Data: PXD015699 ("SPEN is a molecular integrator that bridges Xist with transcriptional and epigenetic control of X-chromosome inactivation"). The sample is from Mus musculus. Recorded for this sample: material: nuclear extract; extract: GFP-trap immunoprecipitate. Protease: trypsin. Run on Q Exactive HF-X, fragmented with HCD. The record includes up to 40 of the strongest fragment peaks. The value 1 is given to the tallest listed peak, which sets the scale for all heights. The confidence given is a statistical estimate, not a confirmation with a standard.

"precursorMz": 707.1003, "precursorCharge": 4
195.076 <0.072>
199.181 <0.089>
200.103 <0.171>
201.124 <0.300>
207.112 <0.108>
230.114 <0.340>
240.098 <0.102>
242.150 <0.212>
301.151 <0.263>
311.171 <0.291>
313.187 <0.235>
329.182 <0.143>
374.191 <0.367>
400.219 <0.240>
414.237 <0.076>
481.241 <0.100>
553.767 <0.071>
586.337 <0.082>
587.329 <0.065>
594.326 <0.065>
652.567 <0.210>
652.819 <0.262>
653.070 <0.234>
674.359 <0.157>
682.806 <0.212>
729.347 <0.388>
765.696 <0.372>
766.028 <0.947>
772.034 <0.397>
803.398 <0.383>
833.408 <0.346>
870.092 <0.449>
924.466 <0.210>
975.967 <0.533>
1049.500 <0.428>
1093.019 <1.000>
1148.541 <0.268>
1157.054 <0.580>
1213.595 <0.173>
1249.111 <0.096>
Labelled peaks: 374.191 y6++; 553.767 y9++ +MLD; 682.806 y11++ +EE; 803.398 y13++ +KI; 924.466 y15++ +LE; 975.967 y16++ +C; 1049.500 y17++ +F; 1093.019 y18++ +S; 1157.054 y19++ +Q; 1213.595 y20++ +I; 1249.111 y21++ +A; 201.124 b2+ +VT; 329.182 b3+ +Q; 400.219 b4+ +A; 1148.541 y19-NH3++; 311.171 b3-H2O+; 200.103 QA internal; 230.114 TQ internal; 242.150 IQ internal; 301.151 TQA internal; 313.187 QAI internal; 414.237 TQAI internal
Peptide: VTQAIQSFCLEKIEEMLDSAERER (prob. 0.99)
PTMs: none | Chemical formula: C119H197N33O42S2 | Mass error: -0.5 ppm | Source protein: Double-strand break repair protein MRE11 (Mre11, Q61216) | Location: 328-351 | Protein's organism: Mus musculus | Precursor neutral mass: 2824.372 Da